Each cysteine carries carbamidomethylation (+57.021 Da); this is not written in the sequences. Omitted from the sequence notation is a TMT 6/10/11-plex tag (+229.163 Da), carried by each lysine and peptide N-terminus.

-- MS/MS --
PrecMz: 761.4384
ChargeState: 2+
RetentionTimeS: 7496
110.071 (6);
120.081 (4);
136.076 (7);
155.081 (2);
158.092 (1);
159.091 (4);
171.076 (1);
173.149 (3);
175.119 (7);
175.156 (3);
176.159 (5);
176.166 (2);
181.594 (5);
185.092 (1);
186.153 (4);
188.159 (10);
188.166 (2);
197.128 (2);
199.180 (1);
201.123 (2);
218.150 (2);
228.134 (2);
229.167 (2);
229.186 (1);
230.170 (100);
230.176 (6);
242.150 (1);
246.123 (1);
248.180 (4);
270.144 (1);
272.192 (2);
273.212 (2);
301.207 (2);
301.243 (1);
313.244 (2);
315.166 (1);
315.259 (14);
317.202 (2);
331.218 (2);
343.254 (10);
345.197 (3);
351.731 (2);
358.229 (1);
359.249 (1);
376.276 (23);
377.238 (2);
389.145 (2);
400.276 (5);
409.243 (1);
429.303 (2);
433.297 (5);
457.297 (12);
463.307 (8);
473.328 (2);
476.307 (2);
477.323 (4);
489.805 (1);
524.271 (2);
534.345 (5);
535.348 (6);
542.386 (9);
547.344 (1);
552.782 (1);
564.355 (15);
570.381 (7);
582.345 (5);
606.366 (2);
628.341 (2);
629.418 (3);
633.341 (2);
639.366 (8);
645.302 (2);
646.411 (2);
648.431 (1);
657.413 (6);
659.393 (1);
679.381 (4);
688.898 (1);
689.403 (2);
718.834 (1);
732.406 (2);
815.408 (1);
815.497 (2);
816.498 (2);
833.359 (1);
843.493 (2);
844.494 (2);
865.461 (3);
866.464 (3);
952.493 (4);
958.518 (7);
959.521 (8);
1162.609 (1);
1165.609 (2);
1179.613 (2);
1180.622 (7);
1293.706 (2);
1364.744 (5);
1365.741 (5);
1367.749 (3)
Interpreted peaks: 376.276 y1 | 463.307 y2 | 564.355 y3 | 679.381 y4 | 865.461 y5 | 952.493 y6 | 1179.613 y9 | 343.254 b1 | 400.276 b2 | 457.297 b3 | 570.381 b4 | 657.413 b5 | 843.493 b6 | 958.518 b7 | 359.249 y1-NH3 | 315.259 a1 | 429.303 a3 | 542.386 a4 | 629.418 a5 | 815.497 a6 | 228.134 int. GGL | 315.166 int. GGLS | 389.145 int. SWD | 159.091 imm(W) | 230.170 whole tag | 866.464 y5 isotope | 959.521 b7 isotope
Proposed sequence: IGGLSWDTSK (0.99)
Modified residues: only the fixed ones
Theoretical neutral mass: 1520.8604 Da
Share of listed intensity explained: 57%
Bond coverage: 9 of 9
Precursor neutral mass: 1520.862 Da

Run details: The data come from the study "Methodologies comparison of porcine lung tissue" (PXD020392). Sample: Sus scrofa domesticus. Digestion: trypsin. Mass spectrometer Orbitrap Fusion Lumos, fragmentation HCD.